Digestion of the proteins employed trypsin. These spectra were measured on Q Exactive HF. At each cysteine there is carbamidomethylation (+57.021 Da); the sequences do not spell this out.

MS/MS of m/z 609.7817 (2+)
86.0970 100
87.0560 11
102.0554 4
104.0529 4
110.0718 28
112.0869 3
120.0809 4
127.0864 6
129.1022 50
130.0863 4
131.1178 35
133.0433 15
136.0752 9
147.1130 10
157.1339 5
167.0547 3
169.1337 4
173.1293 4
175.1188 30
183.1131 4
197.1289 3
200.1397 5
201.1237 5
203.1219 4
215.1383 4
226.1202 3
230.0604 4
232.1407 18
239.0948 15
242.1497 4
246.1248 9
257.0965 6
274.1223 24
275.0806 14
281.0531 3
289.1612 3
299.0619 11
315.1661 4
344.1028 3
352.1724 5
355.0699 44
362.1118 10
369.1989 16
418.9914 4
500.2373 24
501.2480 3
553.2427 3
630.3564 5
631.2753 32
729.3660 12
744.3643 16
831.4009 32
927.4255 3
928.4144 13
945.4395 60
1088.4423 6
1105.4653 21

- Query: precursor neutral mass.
  Subtract 1.00728 from the m/z and multiply the result by 2: 1217.549 Da.

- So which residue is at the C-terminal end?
  R, that is, arginine.

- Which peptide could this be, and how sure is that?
  ICNSLMMHGR (prob. 99%)

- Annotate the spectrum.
  175.1188 [y1], 232.1407 [y2], 369.1989 [y3], 500.2373 [y4], 631.2753 [y5], 744.3643 [y6], 831.4009 [y7], 945.4395 [y8], 1105.4653 [y9], 553.2427 [y9²⁺], 274.1223 [b2], 352.1724 [y3-NH3], 927.4255 [y8-H2O], 928.4144 [y8-NH3], 1088.4423 [y9-NH3], 246.1248 [a2], 173.1293 [internal-SL-CO], 183.1131 [internal-SL-H2O], 201.1237 [internal-SL], 275.0806 [internal-CN], 315.1661 [internal-NSL], 344.1028 [internal-CNS-H2O], 362.1118 [internal-CNS], 86.0970 [imm(L/I)], 87.0560 [imm(N)], 104.0529 [imm(M)], 110.0718 [imm(H)], 112.0869 [imm(R-NH3)], 133.0433 [imm(C(cam))]